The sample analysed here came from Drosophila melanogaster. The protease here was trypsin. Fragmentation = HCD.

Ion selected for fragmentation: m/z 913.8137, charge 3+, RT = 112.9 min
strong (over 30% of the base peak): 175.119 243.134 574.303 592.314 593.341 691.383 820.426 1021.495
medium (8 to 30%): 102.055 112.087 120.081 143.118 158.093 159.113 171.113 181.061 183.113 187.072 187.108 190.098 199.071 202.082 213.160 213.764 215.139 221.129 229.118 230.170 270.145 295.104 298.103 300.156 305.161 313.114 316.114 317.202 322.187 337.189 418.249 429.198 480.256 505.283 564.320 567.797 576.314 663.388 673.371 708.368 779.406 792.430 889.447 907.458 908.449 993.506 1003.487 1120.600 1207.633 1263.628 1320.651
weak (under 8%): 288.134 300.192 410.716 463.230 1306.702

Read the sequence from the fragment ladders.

From precursor m/z 913.8137 and charge 3+, the neutral mass comes to 2738.419 Da.

y ladder (C-terminus first), start = water + proton (19.018):
y1 175.119: +156.101 = R
y2 322.187: +147.068 = F
y4 480.256: +158.069 = possibly A + S, or G + T
y5 593.341: +113.085 = L/I
y6 708.368: +115.027 = D
y7 779.406: +71.038 = A
y8 908.449: +129.043 = E
y10 1120.600: +212.151 = possibly L/I + V
y11 1207.633: +87.033 = S
y12 1306.702: +99.069 = V
The gap from the last y ion to the whole peptide (MH+) is 1432.72, which corresponds to a gap of unknown composition

The b ions, taken from the N-terminus, build up from a proton (1.007):
b1 317.202: +316.195 = S with the terminal +229.16
b2 418.249: +101.047 = T
b3 505.283: +87.034 = S
b4 592.314: +87.031 = S
b5 691.383: +99.069 = V
b6 820.426: +129.043 = E
b7 907.458: +87.032 = S
b8 1021.495: +114.037 = N
b10 1263.628: +242.133 = possibly E + L/I
b11 1320.651: +57.023 = G

b 1320.651 plus y 1306.702 differs from the neutral mass plus two protons by 113.08 = L/I

Reading, N- to C-terminus: [TMT6plex]-STSSVESN[242.133]GLVS[212.151]EADL[158.069]FR (unresolved stretches are given as masses). I and L are not distinguished.

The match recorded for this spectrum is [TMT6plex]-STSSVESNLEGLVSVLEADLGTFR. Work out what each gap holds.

242.133 = LE (calculated 242.127)
212.151 = VL (calculated 212.152)
158.069 = GT (calculated 158.069)
Total: 2738.418 Da calculated, 2738.419 Da from the precursor.

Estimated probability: 99%
Peak identities:
593.341: y5
592.314: b4
691.383: b5
820.426: b6
1021.495: b8
175.119: y1
243.134: internal LE
574.303: b4-H2O
889.447: b7-H2O
663.388: a5
907.458: b7
1207.633: y11
908.449: y8
505.283: b3
102.055: immonium E
305.161: y2-NH3
120.081: immonium F
202.082: internal SN
187.108: internal SV
159.113: internal SV-CO
158.093: y1-NH3
300.156: internal LEG
215.139: internal LE-CO
480.256: y4
230.170: tag ion
673.371: b5-H2O
779.406: y7
564.320: a4
1003.487: b8-H2O
792.430: a6
298.103: internal EAD-H2O
418.249: b2
317.202: b1
322.187: y2
429.198: internal LEAD
1263.628: b10
112.087: immonium R-NH3
187.072: internal EG
1320.651: b11
229.118: internal VE
316.114: internal EAD
576.314: y5-NH3
708.368: y6
993.506: a8
143.118: internal GL-CO
1120.600: y10
171.113: internal GL
213.160: internal LV
463.230: y4-NH3
1306.702: y12
300.192: internal LVS